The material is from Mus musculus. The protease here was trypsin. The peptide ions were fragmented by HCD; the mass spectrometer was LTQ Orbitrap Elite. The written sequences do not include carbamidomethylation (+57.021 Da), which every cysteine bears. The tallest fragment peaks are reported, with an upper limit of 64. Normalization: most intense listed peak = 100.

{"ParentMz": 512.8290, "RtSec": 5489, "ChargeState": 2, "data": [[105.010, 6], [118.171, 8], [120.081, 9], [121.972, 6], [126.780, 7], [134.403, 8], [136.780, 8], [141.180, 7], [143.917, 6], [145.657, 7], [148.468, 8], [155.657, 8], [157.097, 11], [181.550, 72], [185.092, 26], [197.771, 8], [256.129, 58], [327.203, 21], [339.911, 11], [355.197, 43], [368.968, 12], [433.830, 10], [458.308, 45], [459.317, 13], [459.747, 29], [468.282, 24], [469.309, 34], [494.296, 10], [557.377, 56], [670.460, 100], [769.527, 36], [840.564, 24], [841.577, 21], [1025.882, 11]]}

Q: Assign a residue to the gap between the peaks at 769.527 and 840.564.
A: With a residue mass of 71.037, alanine (A) matches the gap of 71.037.

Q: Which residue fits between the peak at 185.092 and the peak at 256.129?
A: The residue mass of alanine (A) is 71.037, which matches the gap of 71.037.

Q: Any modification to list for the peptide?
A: No, none to report.

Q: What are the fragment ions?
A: 157.097 (a2); 185.092 (b2); 256.129 (b3); 327.203 (a4); 355.197 (b4); 458.308 (y4); 468.282 (b5); 469.309 (y9++); 557.377 (y5); 670.460 (y6); 769.527 (y7); 840.564 (y8)

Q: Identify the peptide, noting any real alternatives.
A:
1. SPAVIVGLLR | 99%

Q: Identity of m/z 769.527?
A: m/z: 769.527 | Ion: y7 | Description: the last 7 residues (VIVGLLR), charge 1+